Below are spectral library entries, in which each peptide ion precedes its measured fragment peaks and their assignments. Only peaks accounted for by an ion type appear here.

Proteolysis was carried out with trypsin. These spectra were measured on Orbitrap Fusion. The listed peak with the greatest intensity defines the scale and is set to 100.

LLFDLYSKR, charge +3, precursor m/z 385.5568
120.08, Intensität 89.8 = imm F;
136.08, Intensität 14.0 = imm Y;
175.12, Intensität 29.7 = y1;
199.18, Intensität 66.8 = a2;
201.12, Intensität 13.3 = int. DL-CO;
216.13, Intensität 6.1 = int. SK;
227.17, Intensität 10.8 = b2;
229.12, Intensität 5.7 = int. DL;
233.16, Intensität 31.2 = int. LF-CO;
235.11, Intensität 19.8 = int. FD-CO;
261.16, Intensität 5.6 = int. LF;
263.10, Intensität 36.8 = int. FD;
277.16, Intensität 5.0 = y4++;
303.21, Intensität 6.3 = y2;
333.70, Intensität 32.2 = y5++;
373.22, Intensität 7.3 = y3-NH3;
376.19, Intensität 22.4 = int. LFD;
390.25, Intensität 51.0 = y3;
391.21, Intensität 16.5 = y6++;
455.74, Intensität 4.6 = y7-H2O++;
464.75, Intensität 42.3 = y7++;
521.29, Intensität 8.6 = y8++;
536.28, Intensität 5.0 = y4-NH3;
553.31, Intensität 87.5 = y4;
649.37, Intensität 6.1 = y5-NH3;
666.39, Intensität 84.4 = y5;
764.40, Intensität 4.2 = y6-NH3;
781.42, Intensität 100.0 = y6;
928.49, Intensität 18.2 = y7
Est. probability: 0.99

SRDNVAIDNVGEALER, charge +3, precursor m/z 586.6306
175.12, Intensität 10.4 = y1;
304.16, Intensität 5.8 = y2;
322.16, Intensität 4.7 = b6++;
473.21, Intensität 5.9 = b4;
488.28, Intensität 18.9 = y4;
542.77, Intensität 10.4 = b10++;
572.28, Intensität 20.3 = b5;
617.33, Intensität 6.0 = y5;
643.32, Intensität 39.0 = b6;
674.35, Intensität 100.0 = y6;
756.40, Intensität 18.4 = b7;
773.41, Intensität 10.5 = y7;
871.43, Intensität 20.0 = b8;
887.46, Intensität 6.2 = y8;
985.47, Intensität 41.5 = b9;
1002.47, Intensität 11.6 = y9
Est. probability: 0.99

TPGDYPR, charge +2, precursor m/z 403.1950
127.09, Intensität 2.9 = int. PG-CO;
136.07, Intensität 6.9 = imm Y;
155.08, Intensität 5.4 = int. PG;
171.11, Intensität 17.0 = a2;
175.12, Intensität 21.6 = y1;
199.11, Intensität 8.0 = b2;
255.14, Intensität 4.6 = y2-NH3;
270.11, Intensität 3.7 = int. PGD;
272.17, Intensität 7.7 = y2;
352.67, Intensität 100.0 = y6++;
394.19, Intensität 4.3 = prec-H2O++;
435.23, Intensität 25.2 = y3;
550.26, Intensität 10.3 = y4;
607.28, Intensität 53.7 = y5;
704.34, Intensität 10.9 = y6
Est. probability: 0.99

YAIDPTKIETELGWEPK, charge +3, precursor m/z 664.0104
171.11, Intensität 9.2 = int. LG;
207.11, Intensität 87.1 = a2;
217.10, Intensität 8.7 = b2-H2O;
226.15, Intensität 9.5 = y2-H2O;
231.10, Intensität 9.4 = int. ET;
235.11, Intensität 92.0 = b2;
244.17, Intensität 72.3 = y2;
327.20, Intensität 21.0 = int. PTK;
348.19, Intensität 10.9 = b3;
355.20, Intensität 15.4 = y3-H2O;
463.22, Intensität 15.1 = b4;
559.29, Intensität 10.8 = y4;
616.31, Intensität 48.3 = y5;
716.38, Intensität 11.1 = b13++;
729.39, Intensität 31.0 = y6;
755.40, Intensität 17.2 = y13-H2O++;
755.91, Intensität 19.0 = y13-H2O++ 13C;
764.41, Intensität 100.0 = y13++;
821.92, Intensität 47.3 = y14++;
858.43, Intensität 17.4 = y7;
869.45, Intensität 14.6 = y15-H2O++;
878.46, Intensität 52.5 = y15++;
913.98, Intensität 34.7 = y16++;
959.48, Intensität 37.4 = y8;
1070.53, Intensität 8.5 = y9-H2O;
1088.52, Intensität 36.2 = y9;
1201.61, Intensität 36.4 = y10;
1261.63, Intensität 11.3 = b11
Est. probability: 0.99